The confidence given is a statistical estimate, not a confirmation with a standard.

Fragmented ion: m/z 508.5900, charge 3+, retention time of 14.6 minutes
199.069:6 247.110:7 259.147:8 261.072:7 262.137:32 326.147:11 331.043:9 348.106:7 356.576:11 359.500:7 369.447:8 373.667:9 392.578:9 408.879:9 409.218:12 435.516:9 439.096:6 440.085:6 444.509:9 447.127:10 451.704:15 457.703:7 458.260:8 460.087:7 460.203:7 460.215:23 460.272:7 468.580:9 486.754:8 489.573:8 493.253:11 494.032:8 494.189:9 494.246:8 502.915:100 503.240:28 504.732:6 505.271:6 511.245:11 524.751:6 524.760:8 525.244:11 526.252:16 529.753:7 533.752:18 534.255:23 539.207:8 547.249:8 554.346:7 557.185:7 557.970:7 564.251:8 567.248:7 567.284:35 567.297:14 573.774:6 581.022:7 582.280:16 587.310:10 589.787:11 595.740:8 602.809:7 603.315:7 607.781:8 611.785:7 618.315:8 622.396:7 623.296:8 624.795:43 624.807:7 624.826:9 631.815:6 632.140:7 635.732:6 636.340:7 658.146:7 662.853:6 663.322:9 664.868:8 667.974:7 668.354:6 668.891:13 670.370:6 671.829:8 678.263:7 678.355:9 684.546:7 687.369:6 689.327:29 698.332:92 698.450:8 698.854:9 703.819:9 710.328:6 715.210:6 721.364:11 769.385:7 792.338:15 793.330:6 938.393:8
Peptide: KFDEGRADFPVDK, probability 99%
Mods: none
Formula: C68H102N18O22
Calculated mass: 1522.7416 Da
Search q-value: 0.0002
Source protein: Protein disulfide-isomerase A2 (Pdia2, D3Z6P0)
Residues: 229-241
Protein's organism: Mus musculus
Precursor neutral mass: 1522.748 Da
Residues whose order the peaks leave open: E4-D8
Identified fragments: b2-NH3 259.147, y2 262.137, b8-NH3^2 451.704, y4 458.260, b8^2 460.215, y9-NH3^2 494.246, parent-NH3^3 502.915, b9-H2O^2 524.751, b9-NH3^2 525.244, b9^2 533.752, b9^2 iso1 534.255, y10^2 567.284, b10^2 582.280, b11-NH3^2 623.296, y11^2 624.795, b11^2 631.815, b12^2 689.327, y12^2 698.332

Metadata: The analysed material came from Mus musculus. The study builds a DIA-MS peptidomics workflow for mouse plasma, using organ-derived peptides to make empirical spectral libraries. Peptide extracts from plasma and eleven organs were acquired by DDA and DIA, used to build libraries, and then applied to plasma DIA data. Sample details: material: pancreas; extract: endogenous peptide extract. These are peptides measured without any protease digest. Spectra from timsTOF HT.